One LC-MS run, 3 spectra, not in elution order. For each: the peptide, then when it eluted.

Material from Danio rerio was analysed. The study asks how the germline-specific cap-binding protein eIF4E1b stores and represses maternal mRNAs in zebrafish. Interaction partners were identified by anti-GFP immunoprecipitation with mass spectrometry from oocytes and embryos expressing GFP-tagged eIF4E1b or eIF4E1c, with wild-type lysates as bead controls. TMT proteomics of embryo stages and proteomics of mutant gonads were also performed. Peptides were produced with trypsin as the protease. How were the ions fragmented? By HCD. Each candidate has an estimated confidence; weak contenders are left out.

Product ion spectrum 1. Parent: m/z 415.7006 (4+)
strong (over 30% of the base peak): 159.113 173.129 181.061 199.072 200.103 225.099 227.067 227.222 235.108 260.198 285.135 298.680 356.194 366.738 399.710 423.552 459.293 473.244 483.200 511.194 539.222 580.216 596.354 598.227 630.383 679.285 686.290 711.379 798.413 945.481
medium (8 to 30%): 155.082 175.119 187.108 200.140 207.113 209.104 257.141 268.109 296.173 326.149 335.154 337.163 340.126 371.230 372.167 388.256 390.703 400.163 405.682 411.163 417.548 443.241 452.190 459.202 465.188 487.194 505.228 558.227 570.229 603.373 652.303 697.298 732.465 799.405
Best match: EDFHSVFSDHAQIK (firm)
Peak labels:
- 260.20: y(2) +IK
- 388.26: y(3) +Q
- 459.29: y(4) +A
- 596.35: y(5) +H
- 298.68: y(5)^2
- 711.38: y(6) +D
- 356.19: y(6)^2
- 798.41: y(7) +S
- 399.71: y(7)^2
- 945.48: y(8) +F
- 473.24: y(8)^2
- 423.55: y(11)^3 +HSV
- 505.23: b(13)^3
- 371.23: y(3)-NH3
- 390.70: y(7)-H2O^2
- 227.07: b(2)-H2O
- 511.19: b(4)-H2O
- 598.23: b(5)-H2O
- 697.30: b(6)-H2O
- 337.16: internal HAQ
- 340.13: internal SDH
- 372.17: internal FHS
- 400.16: internal DFH
- 411.16: internal SDHA
- 452.19: internal DHAQ
- 487.19: internal DFHS
RT (min): 57.1

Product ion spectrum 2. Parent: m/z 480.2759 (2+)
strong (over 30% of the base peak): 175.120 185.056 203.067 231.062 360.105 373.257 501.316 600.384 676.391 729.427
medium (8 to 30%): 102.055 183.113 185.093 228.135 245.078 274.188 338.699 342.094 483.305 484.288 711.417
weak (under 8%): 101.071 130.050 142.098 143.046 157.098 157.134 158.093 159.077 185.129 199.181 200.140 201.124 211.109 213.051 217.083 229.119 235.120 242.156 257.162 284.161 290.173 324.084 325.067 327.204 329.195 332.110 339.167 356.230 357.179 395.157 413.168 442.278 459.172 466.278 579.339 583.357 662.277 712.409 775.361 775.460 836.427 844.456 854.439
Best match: SPVPHLPGR (firm)
Peak labels:
- 175.12: y(1) +R
- 329.20: y(3) +PG
- 442.28: y(4) +L
- 579.34: y(5) +H
- 290.17: y(5)^2
- 676.39: y(6) +P
- 338.70: y(6)^2
- 775.46: y(7) +V
- 185.09: b(2) +SP
- 284.16: b(3) +V
- 158.09: y(1)-NH3
- 157.10: a(2)
Probable co-eluting peptide: DDEVQVVR [z=2] - b(2) 231.06, y(2) 274.19, b(3) 360.11, y(3) 373.26, b(4) 459.17, y(4) 501.32, y(5) 600.38, y(6) 729.43, y(7) 844.46
RT (min): 35.2

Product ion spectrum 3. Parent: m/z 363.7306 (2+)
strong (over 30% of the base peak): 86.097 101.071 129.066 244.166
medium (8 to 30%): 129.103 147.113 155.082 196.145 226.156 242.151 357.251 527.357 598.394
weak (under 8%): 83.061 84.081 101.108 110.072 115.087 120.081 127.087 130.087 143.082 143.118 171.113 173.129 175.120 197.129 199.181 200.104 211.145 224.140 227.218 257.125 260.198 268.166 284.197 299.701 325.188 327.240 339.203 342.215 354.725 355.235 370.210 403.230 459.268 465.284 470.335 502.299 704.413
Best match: GAAGLIPK (firm)
Peak labels:
- 147.11: y(1) +K
- 244.17: y(2) +P
- 357.25: y(3) +I
- 470.34: y(4) +L
- 527.36: y(5) +G
- 598.39: y(6) +A
- 299.70: y(6)^2
- 129.07: b(2) +GA
- 200.10: b(3) +A
- 257.13: b(4) +G
- 370.21: b(5) +L
- 129.10: y(1)-H2O
- 130.09: y(1)-NH3
- 226.16: y(2)-H2O
- 465.28: b(6)-H2O
- 101.07: a(2)
- 342.22: a(5)
- 354.73: prec-H2O^2
- 115.09: internal AA-CO
- 143.08: internal AA
- 143.12: internal GL-CO
- 171.11: internal GL
- 211.15: internal IP
- 242.15: internal AGL
- 284.20: internal GLI
- 355.24: internal AGLI
- 84.08: imm K-NH3
- 86.10: imm L/I
- 101.11: imm K
RT (min): 34.6